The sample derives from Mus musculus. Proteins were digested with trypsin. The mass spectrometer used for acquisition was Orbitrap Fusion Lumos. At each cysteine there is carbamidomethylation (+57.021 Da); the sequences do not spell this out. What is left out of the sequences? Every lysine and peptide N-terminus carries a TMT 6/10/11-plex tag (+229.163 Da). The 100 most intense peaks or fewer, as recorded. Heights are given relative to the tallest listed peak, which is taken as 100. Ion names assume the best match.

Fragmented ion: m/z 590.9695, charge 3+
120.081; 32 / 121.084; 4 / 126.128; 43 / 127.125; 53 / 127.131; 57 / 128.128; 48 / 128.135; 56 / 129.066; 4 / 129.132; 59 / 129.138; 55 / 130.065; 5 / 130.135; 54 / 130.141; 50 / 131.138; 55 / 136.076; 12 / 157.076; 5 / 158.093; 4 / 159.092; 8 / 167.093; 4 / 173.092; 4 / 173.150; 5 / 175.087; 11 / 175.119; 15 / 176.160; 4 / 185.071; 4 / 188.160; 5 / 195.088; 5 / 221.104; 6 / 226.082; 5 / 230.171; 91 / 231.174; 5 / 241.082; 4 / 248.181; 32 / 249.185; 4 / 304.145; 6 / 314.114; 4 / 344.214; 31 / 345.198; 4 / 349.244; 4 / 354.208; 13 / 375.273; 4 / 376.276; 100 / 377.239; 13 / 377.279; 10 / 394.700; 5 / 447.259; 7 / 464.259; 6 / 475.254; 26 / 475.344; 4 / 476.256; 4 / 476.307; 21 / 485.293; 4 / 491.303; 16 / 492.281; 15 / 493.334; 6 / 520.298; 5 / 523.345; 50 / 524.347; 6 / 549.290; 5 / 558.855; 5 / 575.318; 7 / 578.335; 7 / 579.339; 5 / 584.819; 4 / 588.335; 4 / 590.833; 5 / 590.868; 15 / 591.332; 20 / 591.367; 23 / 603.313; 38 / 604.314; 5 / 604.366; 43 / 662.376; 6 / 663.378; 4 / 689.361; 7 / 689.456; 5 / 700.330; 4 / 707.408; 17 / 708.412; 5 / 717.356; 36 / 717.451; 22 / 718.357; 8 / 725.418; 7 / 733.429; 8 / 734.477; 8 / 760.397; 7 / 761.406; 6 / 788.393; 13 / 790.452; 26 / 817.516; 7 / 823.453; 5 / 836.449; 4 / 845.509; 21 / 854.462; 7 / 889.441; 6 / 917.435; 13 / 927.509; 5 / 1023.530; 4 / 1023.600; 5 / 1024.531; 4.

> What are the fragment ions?
376.28,y1 +K
523.35,y2 +F
725.42,y3 +W(+15.99)
854.46,y4 +E
344.21,b1 +N
475.25,b2 +M
603.31,b3 +Q
717.36,b4 +N
788.39,b5 +A
917.44,b6 +E
707.41,y3-H2O
836.45,y4-H2O
700.33,b4-NH3
447.26,a2
575.32,a3
689.36,a4
760.40,a5
889.44,a6
120.08,immonium F
159.09,immonium W
230.17,intact tag
126.13,reporter
127.13,reporter
127.13,reporter
128.13,reporter
128.14,reporter
129.13,reporter
129.14,reporter
130.14,reporter
130.14,reporter
131.14,reporter
121.08,immonium F isotope
231.17,intact tag isotope
377.28,y1 isotope
476.26,b2 isotope
524.35,y2 isotope
604.31,b3 isotope
708.41,y3-H2O isotope
718.36,b4 isotope
761.41,a5 isotope

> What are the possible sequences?
NMQNAEEW(+15.99)FK (prob. 90%)